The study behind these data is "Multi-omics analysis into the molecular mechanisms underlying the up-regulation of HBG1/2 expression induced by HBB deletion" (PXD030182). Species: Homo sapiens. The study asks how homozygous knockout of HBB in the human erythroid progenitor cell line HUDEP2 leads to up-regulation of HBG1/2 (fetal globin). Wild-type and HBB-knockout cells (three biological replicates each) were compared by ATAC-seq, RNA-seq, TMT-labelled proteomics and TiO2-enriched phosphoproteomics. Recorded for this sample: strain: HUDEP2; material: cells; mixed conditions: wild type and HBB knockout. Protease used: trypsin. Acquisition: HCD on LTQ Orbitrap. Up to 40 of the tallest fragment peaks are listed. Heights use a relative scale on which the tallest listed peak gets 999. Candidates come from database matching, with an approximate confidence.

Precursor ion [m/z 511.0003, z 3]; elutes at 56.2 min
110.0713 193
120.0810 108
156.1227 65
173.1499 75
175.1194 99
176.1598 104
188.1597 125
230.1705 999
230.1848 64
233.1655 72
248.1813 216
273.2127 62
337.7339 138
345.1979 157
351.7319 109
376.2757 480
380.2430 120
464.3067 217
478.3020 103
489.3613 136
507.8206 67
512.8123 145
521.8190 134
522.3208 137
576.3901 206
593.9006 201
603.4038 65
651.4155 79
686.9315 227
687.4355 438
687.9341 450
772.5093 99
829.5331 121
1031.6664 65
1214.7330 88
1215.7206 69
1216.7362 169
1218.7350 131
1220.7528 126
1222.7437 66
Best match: [+229.1629]-N[+0.9840]K[+229.1629]GPVSIK[+229.1629]
Assignment confidence: very high, 99%
Molecular formula: C61[13C]12H126N13[15N]3O18 | Mass error: +2.7 ppm | Intensity explained: 47% | Backbone bonds with an ion: 6 of 7 | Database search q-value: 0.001 | Taxon: Homo sapiens | Neutral mass: 1529.979 Da
Interpreted peaks: 376.2757 (y1 +K[+229.1629]) | 489.3613 (y2 +I) | 576.3901 (y3 +S) | 772.5093 (y5 +PV) | 829.5331 (y6 +G) | 593.9006 (y7(2+) +K[+229.1629]) | 345.1979 (b1 +[+229.1629]-N[+0.9840]) | 351.7319 (b2(2+) +K[+229.1629]) | 380.2430 (b3(2+) +G) | 478.3020 (b5(2+) +PV) | 521.8190 (b6(2+) +S) | 512.8123 (b6-H2O(2+)) | 230.1705 (cleaved tag) | 522.3208 (b6(2+) 13C)